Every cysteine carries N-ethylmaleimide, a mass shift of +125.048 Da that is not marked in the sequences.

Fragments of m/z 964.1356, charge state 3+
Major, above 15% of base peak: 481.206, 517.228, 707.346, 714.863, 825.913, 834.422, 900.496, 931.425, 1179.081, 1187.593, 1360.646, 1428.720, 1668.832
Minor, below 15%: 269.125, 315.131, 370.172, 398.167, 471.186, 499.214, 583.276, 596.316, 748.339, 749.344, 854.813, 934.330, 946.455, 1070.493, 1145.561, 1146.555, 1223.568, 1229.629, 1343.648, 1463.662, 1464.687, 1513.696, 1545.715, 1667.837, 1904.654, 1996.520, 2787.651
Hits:
1. ENATTPPQQQQPPLSQTLNNNNDNVK - 0.60
Annotated peaks: y(15)(2+) (834.422), y(21)(2+) (1187.593), internal-PPQQQQ (707.346), y(8) (931.425), y(12) (1360.646), y(21)-NH3(2+) (1179.081), y(15)+i (1668.832), b(5) (517.228), y(15)-NH3(2+) (825.913), b(11) (1223.568), y(15) (1667.837), y(10) (1145.561), b(5)-H2O (499.214), b(3) (315.131), b(4)-H2O (398.167)

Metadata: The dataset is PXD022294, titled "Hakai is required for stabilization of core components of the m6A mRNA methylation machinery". The sample was taken from Drosophila melanogaster. The sample: strain: S2R+; material: cells; genotype: control knockdown (lacZ dsRNA). enzyme=trypsin. The peptide ions were fragmented by HCD; the mass spectrometer was Q Exactive Plus.